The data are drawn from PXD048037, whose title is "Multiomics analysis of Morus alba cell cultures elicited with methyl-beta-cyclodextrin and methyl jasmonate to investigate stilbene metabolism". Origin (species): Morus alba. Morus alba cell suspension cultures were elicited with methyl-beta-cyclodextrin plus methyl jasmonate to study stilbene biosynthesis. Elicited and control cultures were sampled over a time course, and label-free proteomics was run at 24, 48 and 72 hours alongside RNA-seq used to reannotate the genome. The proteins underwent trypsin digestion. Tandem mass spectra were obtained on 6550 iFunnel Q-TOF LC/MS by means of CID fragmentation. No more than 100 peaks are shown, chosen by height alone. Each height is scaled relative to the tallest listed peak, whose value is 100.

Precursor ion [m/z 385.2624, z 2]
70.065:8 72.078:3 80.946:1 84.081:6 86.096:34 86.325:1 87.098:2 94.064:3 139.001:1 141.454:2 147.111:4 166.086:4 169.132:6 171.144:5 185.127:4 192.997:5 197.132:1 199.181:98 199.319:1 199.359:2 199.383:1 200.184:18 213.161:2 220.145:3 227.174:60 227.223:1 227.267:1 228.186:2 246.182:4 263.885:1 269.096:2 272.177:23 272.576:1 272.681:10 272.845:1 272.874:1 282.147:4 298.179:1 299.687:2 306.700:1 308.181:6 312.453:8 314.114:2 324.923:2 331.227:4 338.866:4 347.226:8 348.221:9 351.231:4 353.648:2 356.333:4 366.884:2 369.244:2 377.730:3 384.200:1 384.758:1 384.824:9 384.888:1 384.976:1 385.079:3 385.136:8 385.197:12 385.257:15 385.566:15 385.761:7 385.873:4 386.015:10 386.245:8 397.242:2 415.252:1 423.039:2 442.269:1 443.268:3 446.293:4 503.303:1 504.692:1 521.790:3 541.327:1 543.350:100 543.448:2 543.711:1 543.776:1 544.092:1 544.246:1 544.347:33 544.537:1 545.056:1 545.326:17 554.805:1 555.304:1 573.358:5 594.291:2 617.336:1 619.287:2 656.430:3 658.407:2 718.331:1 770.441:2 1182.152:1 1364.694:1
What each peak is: {"70.065": "imm P", "72.078": "imm V", "84.081": "imm K-NH3", "86.096": "imm L/I", "147.111": "y1", "199.181": "a2", "227.174": "b2", "246.182": "y2", "272.177": "y5++", "272.681": "y5++ isotope", "347.226": "y3", "385.257": "precursor++", "385.761": "precursor++ isotope", "397.242": "internal PVTV", "446.293": "y4", "543.350": "y5", "656.430": "y6"}
Leading candidate: LIPVTVK
Confidence: high
Chemical formula: C37H68N8O9 | Cleavages seen: 6 of 6 | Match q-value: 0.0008 | Observed mass: 768.510 Da | Order not shown by the fragments: none